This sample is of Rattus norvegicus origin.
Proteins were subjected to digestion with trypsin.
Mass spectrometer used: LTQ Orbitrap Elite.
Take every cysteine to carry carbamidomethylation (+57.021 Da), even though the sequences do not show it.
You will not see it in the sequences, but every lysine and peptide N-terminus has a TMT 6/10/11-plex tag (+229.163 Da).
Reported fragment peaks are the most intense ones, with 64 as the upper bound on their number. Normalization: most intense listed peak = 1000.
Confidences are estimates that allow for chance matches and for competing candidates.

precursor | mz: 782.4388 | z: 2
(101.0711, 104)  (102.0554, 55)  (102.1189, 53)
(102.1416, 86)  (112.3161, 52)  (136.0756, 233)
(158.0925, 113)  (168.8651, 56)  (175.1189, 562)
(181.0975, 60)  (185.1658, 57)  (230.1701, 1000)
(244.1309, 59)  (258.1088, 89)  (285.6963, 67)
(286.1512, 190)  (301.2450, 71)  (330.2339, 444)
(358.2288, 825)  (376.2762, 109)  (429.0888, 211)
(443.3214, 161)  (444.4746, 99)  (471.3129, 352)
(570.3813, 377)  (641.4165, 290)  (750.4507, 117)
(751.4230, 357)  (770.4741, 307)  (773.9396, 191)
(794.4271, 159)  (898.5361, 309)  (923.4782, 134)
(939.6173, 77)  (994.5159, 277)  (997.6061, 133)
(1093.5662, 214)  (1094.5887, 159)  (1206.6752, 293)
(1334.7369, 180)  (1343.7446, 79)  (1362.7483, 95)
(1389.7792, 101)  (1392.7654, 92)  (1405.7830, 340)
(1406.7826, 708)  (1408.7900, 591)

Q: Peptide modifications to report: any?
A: No, nothing to report.

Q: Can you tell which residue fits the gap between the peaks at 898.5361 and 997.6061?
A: Observed 99.0700, residue mass 99.0684, matched to valine (V).

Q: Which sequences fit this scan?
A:
* QLVAEQVTYQR: 99%

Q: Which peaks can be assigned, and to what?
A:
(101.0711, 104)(immonium Q)  (102.0554, 55)(immonium E)  (102.1189, 53)(n/a)
(102.1416, 86)(n/a)  (112.3161, 52)(n/a)  (136.0756, 233)(immonium Y)
(158.0925, 113)(y1-NH3)  (168.8651, 56)(n/a)  (175.1189, 562)(y1)
(181.0975, 60)(n/a)  (185.1658, 57)(n/a)  (230.1701, 1000)(tag ion)
(244.1309, 59)(n/a)  (258.1088, 89)(internal EQ)  (285.6963, 67)(n/a)
(286.1512, 190)(y2-NH3)  (301.2450, 71)(n/a)  (330.2339, 444)(a1)
(358.2288, 825)(b1)  (376.2762, 109)(n/a)  (429.0888, 211)(n/a)
(443.3214, 161)(a2)  (444.4746, 99)(n/a)  (471.3129, 352)(b2)
(570.3813, 377)(b3)  (641.4165, 290)(b4)  (750.4507, 117)(n/a)
(751.4230, 357)(n/a)  (770.4741, 307)(b5)  (773.9396, 191)(prec-NH3^2)
(794.4271, 159)(y6)  (898.5361, 309)(b6)  (923.4782, 134)(n/a)
(939.6173, 77)(n/a)  (994.5159, 277)(n/a)  (997.6061, 133)(b7)
(1093.5662, 214)(y9)  (1094.5887, 159)(n/a)  (1206.6752, 293)(n/a)
(1334.7369, 180)(n/a)  (1343.7446, 79)(n/a)  (1362.7483, 95)(n/a)
(1389.7792, 101)(b10)  (1392.7654, 92)(n/a)  (1405.7830, 340)(n/a)
(1406.7826, 708)(n/a)  (1408.7900, 591)(n/a)